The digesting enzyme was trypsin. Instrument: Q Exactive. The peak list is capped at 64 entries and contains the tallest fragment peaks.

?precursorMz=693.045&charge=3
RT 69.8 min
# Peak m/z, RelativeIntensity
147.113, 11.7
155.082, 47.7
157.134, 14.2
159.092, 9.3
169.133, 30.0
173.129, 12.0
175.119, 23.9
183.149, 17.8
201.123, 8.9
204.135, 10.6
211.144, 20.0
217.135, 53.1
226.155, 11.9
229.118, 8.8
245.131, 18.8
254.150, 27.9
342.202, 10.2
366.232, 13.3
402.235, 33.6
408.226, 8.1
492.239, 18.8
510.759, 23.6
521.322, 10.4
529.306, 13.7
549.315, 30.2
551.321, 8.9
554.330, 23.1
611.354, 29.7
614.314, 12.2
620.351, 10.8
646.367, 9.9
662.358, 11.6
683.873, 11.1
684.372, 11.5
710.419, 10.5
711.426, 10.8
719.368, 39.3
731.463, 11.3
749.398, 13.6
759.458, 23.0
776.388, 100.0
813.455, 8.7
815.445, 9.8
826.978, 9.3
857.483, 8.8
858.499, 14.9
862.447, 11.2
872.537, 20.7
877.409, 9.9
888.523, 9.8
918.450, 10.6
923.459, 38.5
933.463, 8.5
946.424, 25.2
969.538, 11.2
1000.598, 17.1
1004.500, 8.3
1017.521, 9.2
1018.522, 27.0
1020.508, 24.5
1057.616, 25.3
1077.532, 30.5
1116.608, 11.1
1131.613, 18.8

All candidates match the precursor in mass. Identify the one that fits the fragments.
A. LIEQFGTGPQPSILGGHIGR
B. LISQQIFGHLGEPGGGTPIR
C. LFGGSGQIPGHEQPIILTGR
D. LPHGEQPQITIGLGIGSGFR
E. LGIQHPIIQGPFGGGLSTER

E fits best. Looking at matched b and y ions, we get 1 for A, 2 for B, 1 for C, 2 for D and 15 for E.

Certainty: 99%
Labelled peaks:
y(1)	175.119
y(4)	492.239
y(7)	719.368
y(8)	776.388
y(9)	923.459
y(10)	1020.508
y(10)++	510.759
y(11)	1077.532
b(5)	549.315
b(6)	646.367
b(7)	759.458
b(8)	872.537
b(9)	1000.598
b(10)	1057.616
b(10)++	529.306
a(5)	521.322
Probably co-isolated: IMAGVDTEFFGVAKPDPSAK/3 at m/z 694.02, with y(1) 147.113, b(2) 245.131, y(4) 402.235, y(6) 614.314, y(10) 969.538, y(11) 1116.608